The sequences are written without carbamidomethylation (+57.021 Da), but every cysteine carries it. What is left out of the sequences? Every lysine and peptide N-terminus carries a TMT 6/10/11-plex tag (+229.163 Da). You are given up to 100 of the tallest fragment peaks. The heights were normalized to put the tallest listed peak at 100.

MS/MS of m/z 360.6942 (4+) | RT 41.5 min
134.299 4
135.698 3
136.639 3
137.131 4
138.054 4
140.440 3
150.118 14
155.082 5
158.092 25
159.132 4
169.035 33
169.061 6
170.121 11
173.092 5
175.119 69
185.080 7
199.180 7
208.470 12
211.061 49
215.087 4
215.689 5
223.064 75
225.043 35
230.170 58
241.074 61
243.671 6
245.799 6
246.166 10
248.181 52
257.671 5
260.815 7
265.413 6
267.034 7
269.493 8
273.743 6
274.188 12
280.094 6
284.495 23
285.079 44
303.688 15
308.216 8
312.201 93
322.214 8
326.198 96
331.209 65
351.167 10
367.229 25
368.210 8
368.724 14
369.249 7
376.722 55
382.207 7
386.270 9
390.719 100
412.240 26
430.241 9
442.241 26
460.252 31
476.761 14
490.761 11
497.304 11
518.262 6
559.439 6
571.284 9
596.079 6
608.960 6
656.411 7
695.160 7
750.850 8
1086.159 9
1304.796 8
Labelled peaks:
390.719	b4 2+
326.198	b3 2+
175.119	y1
331.209	y3
230.170	cleaved tag
460.252	y4
442.241	y4-H2O
158.092	y1-NH3
284.495	b5 3+
274.188	y2
490.761	b6 2+
497.304	b2-NH3
571.284	y5-H2O
386.270	b1
260.815	b4 3+
382.207	b4-NH3 2+
257.671	b2 2+
Top hit: RQHEAEEGVR (prob. 0.99)
Modifications: only the fixed ones
Chemical formula: C56[13C]4H99N20[15N]O20
Calculated monoisotopic mass: 1438.7480 Da
Mass error: -0.2 ppm
Bonds covered: 9 of 9
Measured neutral mass: 1438.748 Da

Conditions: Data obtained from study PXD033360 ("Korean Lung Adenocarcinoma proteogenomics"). The specimen is from Homo sapiens. Proteins were digested with trypsin. Instrument used: Q Exactive. Fragmentation used: HCD.